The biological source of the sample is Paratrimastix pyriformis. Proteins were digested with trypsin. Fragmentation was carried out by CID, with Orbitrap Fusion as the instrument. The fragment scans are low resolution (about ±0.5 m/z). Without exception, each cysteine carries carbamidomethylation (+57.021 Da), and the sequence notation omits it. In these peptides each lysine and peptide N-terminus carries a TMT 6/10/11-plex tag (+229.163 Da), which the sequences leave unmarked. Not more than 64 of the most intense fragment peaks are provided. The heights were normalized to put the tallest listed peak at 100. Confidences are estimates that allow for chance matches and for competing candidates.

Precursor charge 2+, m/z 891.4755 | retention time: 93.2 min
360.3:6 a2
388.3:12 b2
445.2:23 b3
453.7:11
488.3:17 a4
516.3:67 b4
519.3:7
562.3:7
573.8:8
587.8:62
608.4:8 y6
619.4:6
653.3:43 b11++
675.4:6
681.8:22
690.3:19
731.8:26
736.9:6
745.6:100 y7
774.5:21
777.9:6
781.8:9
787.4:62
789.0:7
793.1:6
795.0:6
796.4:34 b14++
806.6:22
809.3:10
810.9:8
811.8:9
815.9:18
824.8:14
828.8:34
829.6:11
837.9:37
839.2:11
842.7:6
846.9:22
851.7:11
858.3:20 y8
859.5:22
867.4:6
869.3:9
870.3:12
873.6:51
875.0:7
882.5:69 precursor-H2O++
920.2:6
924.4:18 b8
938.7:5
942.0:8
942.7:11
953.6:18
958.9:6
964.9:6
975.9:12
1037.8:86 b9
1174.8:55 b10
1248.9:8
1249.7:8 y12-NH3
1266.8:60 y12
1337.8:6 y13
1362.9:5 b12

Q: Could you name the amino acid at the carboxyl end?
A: Residue: alanine (A).

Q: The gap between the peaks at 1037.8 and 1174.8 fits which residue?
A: gap=137.0; residue=histidine (H); residue mass=137.1

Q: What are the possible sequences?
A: SAGAPPTLLHMGQTTA [confident, 99%]

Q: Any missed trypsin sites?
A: It has none.

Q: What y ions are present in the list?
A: y6, y7, y8, y12 and y13.

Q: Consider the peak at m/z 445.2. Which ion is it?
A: The peak at m/z 445.2 is the ion b3, which here means the first 3 residues (SAG), charge 1+.